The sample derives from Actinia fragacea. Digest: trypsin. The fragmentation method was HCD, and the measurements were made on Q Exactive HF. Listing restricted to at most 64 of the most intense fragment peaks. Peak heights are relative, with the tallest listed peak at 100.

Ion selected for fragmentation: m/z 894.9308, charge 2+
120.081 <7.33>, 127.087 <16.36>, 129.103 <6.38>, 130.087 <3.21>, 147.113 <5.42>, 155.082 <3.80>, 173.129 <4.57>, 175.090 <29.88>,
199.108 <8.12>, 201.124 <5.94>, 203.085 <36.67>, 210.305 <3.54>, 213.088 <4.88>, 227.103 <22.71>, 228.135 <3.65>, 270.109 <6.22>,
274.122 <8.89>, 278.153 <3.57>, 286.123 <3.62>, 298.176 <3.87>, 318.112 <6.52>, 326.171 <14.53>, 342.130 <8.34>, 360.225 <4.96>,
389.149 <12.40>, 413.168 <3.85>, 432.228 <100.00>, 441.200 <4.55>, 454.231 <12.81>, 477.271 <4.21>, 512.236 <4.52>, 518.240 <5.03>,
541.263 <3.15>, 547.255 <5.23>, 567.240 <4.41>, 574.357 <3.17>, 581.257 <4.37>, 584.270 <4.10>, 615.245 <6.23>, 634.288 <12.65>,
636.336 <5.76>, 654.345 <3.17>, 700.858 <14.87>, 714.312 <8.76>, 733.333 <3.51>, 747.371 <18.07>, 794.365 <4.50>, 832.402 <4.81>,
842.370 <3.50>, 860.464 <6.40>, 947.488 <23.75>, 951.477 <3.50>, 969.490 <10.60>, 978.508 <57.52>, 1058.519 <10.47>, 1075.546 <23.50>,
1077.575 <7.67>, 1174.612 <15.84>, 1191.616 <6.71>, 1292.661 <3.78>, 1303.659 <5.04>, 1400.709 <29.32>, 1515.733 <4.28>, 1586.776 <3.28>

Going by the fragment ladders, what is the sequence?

The precursor at m/z 894.9308, charge 2+, has a neutral mass of 1787.847 Da.

Series: y; read from: C-terminus; start: water plus a proton (19.018):
y1 147.113: +128.095 = K
y2 278.153: +131.040 = M
y4 432.228: +154.075 = perhaps G + P (order unknown)
y5 547.255: +115.027 = D
y6 634.288: +87.033 = S
y7 747.371: +113.083 = L/I
y9 947.488: +200.117 = perhaps L/I + S, or T + V (order unknown)
y10 1075.546: +128.058 = Q
y11 1174.612: +99.066 = V
y12 1303.659: +129.047 = E
y13 1400.709: +97.050 = P
y14 1515.733: +115.024 = D
y15 1586.776: +71.043 = A
The gap from the last y ion to the whole peptide (MH+) is 202.08, which corresponds to perhaps A + M, or D + S, or T + T (order unknown)

b-ion series, N-terminus onward, starting at 1.007 (a proton):
b2 203.085: +202.078 = perhaps A + M, or D + S, or T + T (order unknown)
b3 274.122: +71.037 = A
b4 389.149: +115.027 = D
b6 615.245: +226.096 = perhaps E + P (order unknown)
b7 714.312: +99.067 = V
b8 842.370: +128.058 = Q

These steps get as far as (202.078 Da)ADPEVQ(200.117 Da)LSD(154.075 Da)MK, leaving the gaps open. Each L may be isoleucine.

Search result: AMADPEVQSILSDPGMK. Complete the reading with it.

The gap of 202.078 is AM, calculated 202.078.
The gap of 200.117 is SI, calculated 200.116.
The gap of 154.075 is PG, calculated 154.074.
Its calculated mass is 1787.843 Da, and the precursor gives 1787.847.

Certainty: very high, 99%
Matched peaks: 127.09 -> int. PG-CO | 129.10 -> y1-H2O+ | 130.09 -> y1-NH3+ | 147.11 -> y1+ | 155.08 -> int. PG | 173.13 -> int. SI-CO | 175.09 -> a2+ | 199.11 -> int. PE-CO | 201.12 -> int. SI | 203.09 -> b2+ | 213.09 -> int. DP | 227.10 -> int. PE | 228.14 -> int. VQ | 270.11 -> int. DPG | 274.12 -> b3+ | 278.15 -> y2+ | 286.12 -> int. PGM | 318.11 -> int. MAD | 326.17 -> int. PEV | 342.13 -> int. DPE | 389.15 -> b4+ | 413.17 -> int. ADPE | 432.23 -> y4+ | 441.20 -> int. DPEV | 454.23 -> int. PEVQ | 541.26 -> int. PEVQS | 547.26 -> y5+ | 615.25 -> b6+ | 634.29 -> y6+ | 654.35 -> int. PEVQSI | 700.86 -> y13++ | 714.31 -> b7+ | 747.37 -> y7+ | 842.37 -> b8+ | 947.49 -> y9+ | 1058.52 -> y10-NH3+ | 1075.55 -> y10+ | 1174.61 -> y11+ | 1303.66 -> y12+ | 1400.71 -> y13+ | 1515.73 -> y14+ | 1586.78 -> y15+
Apparently also in the isolation window: EVGPDTNVPC[Carbamidomethyl]FTLNVK/2 at m/z 895.44, with 360.23 -> y3+ | 574.36 -> y5+ | 978.51 -> y8+ | 1077.58 -> y9+ | 1191.62 -> y10+ | 1292.66 -> y11+